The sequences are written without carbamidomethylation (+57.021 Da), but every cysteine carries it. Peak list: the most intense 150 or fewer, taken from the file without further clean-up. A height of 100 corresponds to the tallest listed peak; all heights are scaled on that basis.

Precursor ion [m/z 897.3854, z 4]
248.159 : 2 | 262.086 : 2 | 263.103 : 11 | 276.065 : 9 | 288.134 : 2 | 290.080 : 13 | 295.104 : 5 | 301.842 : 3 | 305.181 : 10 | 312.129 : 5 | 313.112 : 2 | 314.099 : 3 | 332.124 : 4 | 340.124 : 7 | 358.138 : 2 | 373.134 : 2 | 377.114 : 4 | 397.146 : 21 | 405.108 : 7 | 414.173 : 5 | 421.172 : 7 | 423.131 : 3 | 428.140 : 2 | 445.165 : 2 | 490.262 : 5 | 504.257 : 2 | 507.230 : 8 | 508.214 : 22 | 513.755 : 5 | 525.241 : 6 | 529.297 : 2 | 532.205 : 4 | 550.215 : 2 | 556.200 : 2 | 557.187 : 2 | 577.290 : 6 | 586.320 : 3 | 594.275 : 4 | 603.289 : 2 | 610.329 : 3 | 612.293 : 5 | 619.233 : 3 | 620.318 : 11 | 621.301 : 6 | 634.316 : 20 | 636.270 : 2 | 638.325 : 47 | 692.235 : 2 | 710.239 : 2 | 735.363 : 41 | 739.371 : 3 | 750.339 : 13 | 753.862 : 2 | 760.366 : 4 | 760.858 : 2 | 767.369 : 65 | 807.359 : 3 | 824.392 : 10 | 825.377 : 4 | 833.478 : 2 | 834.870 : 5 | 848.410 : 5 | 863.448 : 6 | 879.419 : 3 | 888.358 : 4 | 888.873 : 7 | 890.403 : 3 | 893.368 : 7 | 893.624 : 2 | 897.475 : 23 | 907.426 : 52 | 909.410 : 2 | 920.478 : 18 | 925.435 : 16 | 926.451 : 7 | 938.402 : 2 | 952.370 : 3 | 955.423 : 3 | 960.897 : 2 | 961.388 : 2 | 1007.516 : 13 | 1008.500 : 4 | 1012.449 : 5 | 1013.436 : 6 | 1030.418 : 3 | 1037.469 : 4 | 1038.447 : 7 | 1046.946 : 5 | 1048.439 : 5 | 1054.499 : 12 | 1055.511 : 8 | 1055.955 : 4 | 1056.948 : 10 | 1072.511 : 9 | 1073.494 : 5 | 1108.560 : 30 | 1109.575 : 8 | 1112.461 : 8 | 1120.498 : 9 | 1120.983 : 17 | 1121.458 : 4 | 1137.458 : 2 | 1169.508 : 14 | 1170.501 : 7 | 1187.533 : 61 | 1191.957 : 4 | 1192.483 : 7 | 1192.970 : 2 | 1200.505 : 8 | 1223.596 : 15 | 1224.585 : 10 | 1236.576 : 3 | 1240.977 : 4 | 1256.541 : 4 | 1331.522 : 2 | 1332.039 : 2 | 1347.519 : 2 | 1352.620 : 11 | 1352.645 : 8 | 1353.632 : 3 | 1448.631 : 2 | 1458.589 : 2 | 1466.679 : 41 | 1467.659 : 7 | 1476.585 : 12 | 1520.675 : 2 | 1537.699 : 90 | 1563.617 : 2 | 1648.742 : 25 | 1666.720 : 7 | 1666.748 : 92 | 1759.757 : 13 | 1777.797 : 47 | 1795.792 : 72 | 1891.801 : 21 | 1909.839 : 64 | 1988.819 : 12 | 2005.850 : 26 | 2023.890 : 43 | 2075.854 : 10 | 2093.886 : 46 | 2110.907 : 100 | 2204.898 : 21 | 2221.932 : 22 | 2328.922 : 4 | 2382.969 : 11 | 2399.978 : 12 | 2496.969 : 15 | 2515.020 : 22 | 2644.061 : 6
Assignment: [Gln->pyro-Glu]-QGGNGKIEGTFDCESNNEEANEDTSGKTGSGQGTK (99%)
PTMs: cyclisation to pyroglutamate on the N-terminus; Molecular formula: C141H220N44O64S; Theoretical neutral mass: 3585.5034 Da; Error: +2.5 ppm; Share of listed intensity explained: 81%; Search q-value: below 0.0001; From protein: Uncharacterized protein (SMACR_05542, A0A8S9A1P9); Position in protein: 341-375; Species: Sordaria macrospora; Neutral mass: 3585.512 Da; Order not fixed by the main ion series: Q1-N4, G31-Q32, T34-K35
Fragment annotation:
- y21, 2110.907
- y17, 1666.748
- y16, 1537.699
- y18, 1795.792
- b8, 767.369
- y19, 1909.839
- b12, 1187.533
- b10-H2O, 907.426
- b7, 638.325
- y18-H2O, 1777.797
- y21-NH3, 2093.886
- y20, 2023.890
- y15, 1466.679
- y8, 735.363
- y12, 1108.560
- y20-H2O, 2005.850
- y17-H2O, 1648.742
- y24, 2515.020
- y22-H2O, 2221.932
- b6-NH3, 508.214
- b5, 397.146
- y19-H2O, 1891.801
- y7, 634.316
- y10, 920.478
- b10, 925.435
- y13, 1223.596
- y24-H2O, 2496.969
- b12-H2O, 1169.508
- y11, 1007.516
- int. CE, 290.080
- b8-NH3, 750.339
- y23, 2399.978
- b14, 1476.585
- b11-H2O, 1054.499
- y23-NH3, 2382.969
- b7-H2O, 620.318
- y14, 1352.620
- int. FD, 263.103
- y3, 305.181
- b9, 824.392
- y22^2+, 1120.498
- b11, 1072.511
- int. DC, 276.065
- y23^2+, 1200.505
- b6-H2O, 507.230
- b11-H2O isotope, 1055.511
- int. GTFD, 421.172
- int. DCE, 405.108
- b4, 340.124
- b6, 525.241
- b7-NH3, 621.301
- y9, 863.448
- y25-H2O, 2644.061
- y6, 577.290
- y13^2+, 612.293
- y5, 490.262
- y21-H2O^2+, 1046.946
- y20^2+, 1012.449
- a4, 312.129
- y21^2+, 1055.955
- y16-H2O^2+, 760.366
- y17-NH3^2+, 825.377
- b12^2+, 594.275
- int. CES, 377.114
- a8, 739.371
- int. FDC, 423.131
- b18-NH3^2+, 952.370
- a7, 610.329
- b9-NH3, 807.359
- y14 isotope, 1353.632
- y19^2+, 955.423
- b15, 1563.617
- int. NNE, 358.138
- y16-NH3^2+, 760.858
- b14-H2O, 1458.589
- int. CE-CO, 262.086
- int. NEE, 373.134
- y11^2+, 504.257
- y16-NH3, 1520.675
- int. ESNN, 445.165
- y13-H2O^2+, 603.289
- y25^2+, 1331.522
- b18^2+, 960.897
- y15-H2O, 1448.631
- y2, 248.159

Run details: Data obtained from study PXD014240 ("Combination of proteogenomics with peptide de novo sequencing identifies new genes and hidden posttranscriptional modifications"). The biological source of the sample is Sordaria macrospora. Conditions of this sample: strain: R19027 (wild type); genotype: wild type; genome: PRJNA391581; material: mycelium; time: 7 days; medium: BMM liquid medium; method: trypsin digestion, pH 8. The digesting enzyme was trypsin.